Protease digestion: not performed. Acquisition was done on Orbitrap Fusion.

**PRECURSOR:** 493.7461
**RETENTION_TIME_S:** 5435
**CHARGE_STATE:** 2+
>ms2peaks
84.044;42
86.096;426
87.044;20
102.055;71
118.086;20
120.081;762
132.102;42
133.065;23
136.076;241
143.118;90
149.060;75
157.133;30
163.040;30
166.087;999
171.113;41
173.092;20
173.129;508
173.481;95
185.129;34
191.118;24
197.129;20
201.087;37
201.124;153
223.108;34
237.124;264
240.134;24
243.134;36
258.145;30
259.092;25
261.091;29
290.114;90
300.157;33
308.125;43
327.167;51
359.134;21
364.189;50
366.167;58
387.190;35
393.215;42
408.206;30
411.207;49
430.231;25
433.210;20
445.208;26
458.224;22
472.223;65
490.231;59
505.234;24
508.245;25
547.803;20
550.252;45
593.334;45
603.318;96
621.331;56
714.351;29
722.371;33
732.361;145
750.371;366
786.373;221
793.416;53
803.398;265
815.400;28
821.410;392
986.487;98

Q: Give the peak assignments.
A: 166.087 y1, 237.124 y2, 366.167 y3, 786.373 y7, 201.124 b2, 364.189 b3, 508.245 b5, 621.331 b6, 750.371 b7, 821.410 b8, 433.210 b4-H2O, 490.231 b5-H2O, 603.318 b6-H2O, 732.361 b7-H2O, 803.398 b8-H2O, 173.129 a2, 593.334 a6, 722.371 a7, 793.416 a8, 986.487 parent, 143.118 int(GL-CO), 171.113 int(GL), 173.092 int(EA-CO), 201.087 int(EA), 240.134 int(SGL-H2O), 243.134 int(LE), 258.145 int(SGL), 290.114 int(YSG-H2O), 300.157 int(GLE), 308.125 int(YSG), 387.190 int(SGLE), 84.044 imm E-H2O, 86.096 imm L/I, 102.055 imm E, 120.081 imm F, 136.076 imm Y

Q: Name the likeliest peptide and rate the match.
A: SIYSGLEAF (0.99)

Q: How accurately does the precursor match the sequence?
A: The m/z should be 493.7451 in theory, so the error is +2.0 ppm.

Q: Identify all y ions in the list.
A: y1, y2, y3 and y7.